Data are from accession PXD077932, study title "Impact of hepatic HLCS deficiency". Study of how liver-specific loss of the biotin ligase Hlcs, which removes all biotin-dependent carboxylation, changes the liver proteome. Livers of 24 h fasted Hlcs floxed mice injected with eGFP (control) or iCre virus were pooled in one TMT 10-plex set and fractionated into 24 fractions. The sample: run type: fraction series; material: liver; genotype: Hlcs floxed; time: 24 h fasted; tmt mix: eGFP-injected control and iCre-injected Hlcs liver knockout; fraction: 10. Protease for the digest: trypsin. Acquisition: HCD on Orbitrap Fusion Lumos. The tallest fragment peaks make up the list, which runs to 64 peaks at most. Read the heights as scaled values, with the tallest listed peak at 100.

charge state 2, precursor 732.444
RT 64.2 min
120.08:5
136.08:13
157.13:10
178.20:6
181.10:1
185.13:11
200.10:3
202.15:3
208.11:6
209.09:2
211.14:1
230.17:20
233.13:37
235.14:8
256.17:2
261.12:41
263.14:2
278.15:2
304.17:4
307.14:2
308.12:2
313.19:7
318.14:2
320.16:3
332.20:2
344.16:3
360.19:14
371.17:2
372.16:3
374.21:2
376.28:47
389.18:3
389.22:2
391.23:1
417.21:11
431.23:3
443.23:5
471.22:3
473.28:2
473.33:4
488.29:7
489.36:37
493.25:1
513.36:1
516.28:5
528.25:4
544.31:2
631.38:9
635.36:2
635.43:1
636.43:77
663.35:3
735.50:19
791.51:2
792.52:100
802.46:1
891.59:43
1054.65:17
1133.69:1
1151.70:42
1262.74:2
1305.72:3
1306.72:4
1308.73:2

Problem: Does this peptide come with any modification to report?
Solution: Yes, namely a TMT 6/10/11-plex tag on K11.

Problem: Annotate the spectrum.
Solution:
  376.28 y1
  489.36 y2
  636.43 y3
  735.50 y4
  792.52 y5
  891.59 y6
  1054.65 y7
  1151.70 y8
  185.13 b2
  313.19 b3
  1262.74 y9-NH3
  157.13 a2
  200.10 internal AQ
  233.13 internal PY-CO
  235.14 internal YV-CO
  256.17 internal VGV
  261.12 internal PY
  263.14 internal YV
  304.17 internal GVF
  320.16 internal YVG
  360.19 internal PYV
  389.18 internal QPY
  417.21 internal PYVG
  516.28 internal PYVGV
  663.35 internal PYVGVF
  120.08 imm(F)
  136.08 imm(Y)
  230.17 whole tag

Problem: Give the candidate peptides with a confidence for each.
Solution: LAQPYVGVFLK[TMT6plex] (0.99)

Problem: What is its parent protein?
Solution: Lon protease homolog, mitochondrial (Lonp1, Q8CGK3), residues 147 to 157.

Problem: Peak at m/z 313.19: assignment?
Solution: The ion b3 accounts for m/z 313.19: the first 3 residues (LAQ), charge 1+.